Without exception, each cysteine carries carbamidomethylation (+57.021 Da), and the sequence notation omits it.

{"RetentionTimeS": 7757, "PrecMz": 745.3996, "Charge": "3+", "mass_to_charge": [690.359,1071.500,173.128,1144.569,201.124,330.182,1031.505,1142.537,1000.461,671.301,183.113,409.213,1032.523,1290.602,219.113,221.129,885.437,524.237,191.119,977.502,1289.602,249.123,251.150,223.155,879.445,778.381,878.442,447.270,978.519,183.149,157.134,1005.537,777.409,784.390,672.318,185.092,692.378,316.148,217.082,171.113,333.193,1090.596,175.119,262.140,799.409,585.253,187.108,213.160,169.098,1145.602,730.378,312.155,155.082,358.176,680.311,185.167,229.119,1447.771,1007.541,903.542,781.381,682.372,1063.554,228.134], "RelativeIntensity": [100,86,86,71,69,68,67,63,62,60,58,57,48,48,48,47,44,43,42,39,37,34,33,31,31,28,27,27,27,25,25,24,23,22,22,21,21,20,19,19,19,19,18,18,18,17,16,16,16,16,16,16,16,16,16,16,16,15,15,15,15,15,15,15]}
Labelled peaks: 690.36 = y5, 330.18 = b6²⁺, 1031.51 = b10, 409.21 = b8²⁺, 977.50 = y8, 251.15 = b2, 223.16 = a2, 878.44 = y7, 447.27 = b4, 333.19 = y2, 1090.60 = y9, 799.41 = b8-H2O, 585.25 = internal PDASVD, 730.38 = b7, 312.16 = internal VPD, 358.18 = internal PPY
Assignment: HIPVPDASVDLIVTSPPYWK
Estimated confidence: high, 99%
Also possible: n/a
Modified residues: none
Calculated monoisotopic mass: 2233.1783 Da
Matched intensity: 27%
Backbone bonds with an ion: 11 of 19
Source protein: Methyltransferase (Rmet_2670, Q1LJY3)
Taxon: Cupriavidus metallidurans
Probably mixed in: VTFAADTLFDFDK/2 at m/z 745.36, with 201.12 = b2, 262.14 = y2, 524.24 = y4, 671.30 = y5, 784.39 = y6, 885.44 = y7, 1000.46 = y8, 1071.50 = y9, 1142.54 = y10, 1289.60 = y11

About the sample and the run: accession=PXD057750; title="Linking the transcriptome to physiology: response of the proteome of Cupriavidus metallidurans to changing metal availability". The sample was sourced from Cupriavidus metallidurans CH34. Sample details: medium: Tris-buffered mineral salt medium with sodium gluconate. Protease: trypsin. Recorded with HCD fragmentation (instrument: Orbitrap Exploris 480).